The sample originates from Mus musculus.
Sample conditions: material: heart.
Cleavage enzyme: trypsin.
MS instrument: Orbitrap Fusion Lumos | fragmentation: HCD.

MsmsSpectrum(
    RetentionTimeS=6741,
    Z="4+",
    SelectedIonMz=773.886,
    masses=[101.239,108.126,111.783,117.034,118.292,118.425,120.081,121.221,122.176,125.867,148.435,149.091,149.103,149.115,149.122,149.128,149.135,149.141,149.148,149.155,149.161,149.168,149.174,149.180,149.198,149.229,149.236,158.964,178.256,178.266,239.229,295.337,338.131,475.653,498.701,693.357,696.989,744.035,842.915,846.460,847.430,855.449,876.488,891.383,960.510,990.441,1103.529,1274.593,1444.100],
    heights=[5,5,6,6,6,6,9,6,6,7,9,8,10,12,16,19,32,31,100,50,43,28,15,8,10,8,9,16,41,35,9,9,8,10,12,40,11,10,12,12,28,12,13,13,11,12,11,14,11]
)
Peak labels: y7 = 891.38, y8 +V = 990.44, y9 +L = 1103.53, y11 +GN = 1274.59, y15(2+) = 842.92, b3 +(tmtpro)-IC(cam)D = 693.36, b5 +PG = 847.43, b6 +L = 960.51, imm. F = 120.08
Possible identities:
* (tmtpro)-IC(cam)DPGLTAFEPEALGNLVEGMDFHR [0.90]
Mods: a TMTpro tag on the N-terminus and carbamidomethylation on C2
Elemental formula: C130[13C]7H211N33[15N]2O42S2
Intensity explained: 18%
Bond coverage: 8 of 24
Organism: Mus musculus
Order not shown by the fragments: I1-D3, P4-G5, T7-E10, P11-L14, G15-N16, E19-R25